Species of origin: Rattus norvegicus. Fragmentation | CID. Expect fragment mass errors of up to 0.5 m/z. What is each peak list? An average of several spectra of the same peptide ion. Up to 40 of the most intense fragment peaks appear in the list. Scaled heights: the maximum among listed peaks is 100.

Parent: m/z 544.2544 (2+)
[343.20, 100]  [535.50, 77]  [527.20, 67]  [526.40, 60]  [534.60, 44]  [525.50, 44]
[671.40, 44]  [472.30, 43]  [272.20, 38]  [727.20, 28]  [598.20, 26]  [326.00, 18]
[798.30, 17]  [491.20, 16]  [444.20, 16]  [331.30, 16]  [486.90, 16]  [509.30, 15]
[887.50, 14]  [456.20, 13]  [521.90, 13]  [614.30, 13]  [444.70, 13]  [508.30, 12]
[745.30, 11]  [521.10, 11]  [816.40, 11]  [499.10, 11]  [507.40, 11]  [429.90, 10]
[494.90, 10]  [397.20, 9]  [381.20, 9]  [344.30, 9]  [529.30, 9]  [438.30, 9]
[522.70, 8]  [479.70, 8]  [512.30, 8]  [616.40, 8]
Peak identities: 272.20: y2 +PR | 343.20: y3 +A | 472.30: y4 +E | 614.30: y6 +AA | 671.40: y7 +G | 887.50: y9 +SE | 444.20: y9^2 | 616.40: b7 | 745.30: b8 +E | 816.40: b9 +A | 456.20: b5-H2O | 527.20: b6-H2O | 598.20: b7-H2O | 798.30: b9-H2O | 535.50: parent-H2O^2
Interpretation: EASEGAAEAPR, 99%
PTMs: none | Bonds covered: 6 of 10 | Protein's organism: Rattus norvegicus | Order taken from the database: E1-A2, S3-E4, P10-R11